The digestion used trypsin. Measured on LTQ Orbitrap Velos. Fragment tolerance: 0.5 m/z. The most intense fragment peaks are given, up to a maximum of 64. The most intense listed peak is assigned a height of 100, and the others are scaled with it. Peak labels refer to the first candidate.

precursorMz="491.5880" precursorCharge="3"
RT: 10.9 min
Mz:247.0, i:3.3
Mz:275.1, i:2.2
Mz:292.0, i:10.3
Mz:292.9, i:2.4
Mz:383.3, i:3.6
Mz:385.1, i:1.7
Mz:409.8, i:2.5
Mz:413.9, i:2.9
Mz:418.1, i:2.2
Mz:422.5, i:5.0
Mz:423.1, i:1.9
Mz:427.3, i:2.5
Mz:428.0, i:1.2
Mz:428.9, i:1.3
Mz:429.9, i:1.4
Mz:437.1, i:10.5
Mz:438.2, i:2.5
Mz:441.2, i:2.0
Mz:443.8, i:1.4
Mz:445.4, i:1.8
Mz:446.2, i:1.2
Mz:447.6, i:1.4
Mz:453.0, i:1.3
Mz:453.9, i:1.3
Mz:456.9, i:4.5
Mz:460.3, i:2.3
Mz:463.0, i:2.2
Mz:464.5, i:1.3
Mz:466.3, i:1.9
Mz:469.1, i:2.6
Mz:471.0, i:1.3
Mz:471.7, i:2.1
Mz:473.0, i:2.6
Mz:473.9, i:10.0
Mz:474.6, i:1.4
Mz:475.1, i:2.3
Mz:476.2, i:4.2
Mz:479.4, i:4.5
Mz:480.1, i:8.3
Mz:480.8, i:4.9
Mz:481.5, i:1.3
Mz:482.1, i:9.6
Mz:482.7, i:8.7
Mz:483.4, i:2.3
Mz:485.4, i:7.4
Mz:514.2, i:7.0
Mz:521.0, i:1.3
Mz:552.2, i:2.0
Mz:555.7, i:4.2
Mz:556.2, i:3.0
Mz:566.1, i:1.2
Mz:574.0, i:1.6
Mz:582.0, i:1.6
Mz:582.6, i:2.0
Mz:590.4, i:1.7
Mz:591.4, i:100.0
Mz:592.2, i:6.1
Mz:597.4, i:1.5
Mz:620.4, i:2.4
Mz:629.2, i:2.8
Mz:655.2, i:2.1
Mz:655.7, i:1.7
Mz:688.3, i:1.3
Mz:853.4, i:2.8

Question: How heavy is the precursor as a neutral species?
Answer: Neutral mass: 1471.742 Da; formula: (m/z − 1.00728) × 3.

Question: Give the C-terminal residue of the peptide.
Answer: Arginine (R).

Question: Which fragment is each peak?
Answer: y4 514.2; y5 629.2; y7 853.4; y7++ 427.3; y9++ 555.7; y10++ 591.4; y11++ 655.2; y11+++ 437.1; b2 292.0; b5 620.4; b8++ 480.1; y8-H2O++ 482.1; b2-NH3 275.1

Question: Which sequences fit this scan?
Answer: YKAEKSHDELPR
Reliability: secure, 99%

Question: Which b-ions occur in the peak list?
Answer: b2, b5 and b8.

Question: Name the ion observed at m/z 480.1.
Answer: The m/z 480.1 peak is b8++, meaning the first 8 residues (YKAEKSHD), charge 2+.